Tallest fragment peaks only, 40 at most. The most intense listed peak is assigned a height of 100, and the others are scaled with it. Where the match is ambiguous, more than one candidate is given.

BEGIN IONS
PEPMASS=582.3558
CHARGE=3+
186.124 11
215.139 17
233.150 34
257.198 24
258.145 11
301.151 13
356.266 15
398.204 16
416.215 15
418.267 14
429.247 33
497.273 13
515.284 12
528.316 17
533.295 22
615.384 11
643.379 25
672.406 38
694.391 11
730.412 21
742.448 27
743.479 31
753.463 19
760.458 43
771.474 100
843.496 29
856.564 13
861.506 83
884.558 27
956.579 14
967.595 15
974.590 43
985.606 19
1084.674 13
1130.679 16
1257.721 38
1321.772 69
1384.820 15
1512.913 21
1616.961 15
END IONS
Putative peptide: KKVGTTGVITVKDGKTL, probability 0.99
Modified residues: none; Theoretical neutral mass: 1744.0458 Da; Error: -0.2 ppm; Explained intensity: 81%; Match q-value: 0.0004; Source protein: Chaperonin homolog Hsp-60, mitochondrial (hsp-60, P50140); Residues whose order the peaks leave open: G4-T6, T16-L17
Assignments:
internal GK 186.124
y2-H2O 215.139
y2 233.150
b2 257.198
y5-H2O²⁺ 258.145
internal KDG 301.151
b3 356.266
y4 418.267
internal KDGK 429.247
y5-H2O 515.284
y5 533.295
b6 615.384
y6-H2O 643.379
b7 672.406
y7-H2O 742.448
a8 743.479
b8-H2O 753.463
y7 760.458
b8 771.474
y8-H2O 843.496
a9 856.564
y8 861.506
b9 884.558
y9-H2O 956.579
b10-H2O 967.595
y9 974.590
b10 985.606
b11 1084.674
y11 1130.679
b14 1384.820
b15 1512.913
y16 1616.961

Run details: Biological source: Caenorhabditis elegans. Experimental condition: strain: syp-4::ha(ie29); gfp::cosa-1(meIs8); genotype: HA-tagged SYP-4, GFP-tagged COSA-1; material: meiotic nuclei from germline; time: young adult (48 hours after L1); medium: peptone-enriched nematode growth medium with E. coli OP50; treatment: bait: anti-HA antibody (SYP-4::HA); extract: anti-HA immunoprecipitation, in-gel digestion. The proteins underwent chymotrypsin digestion.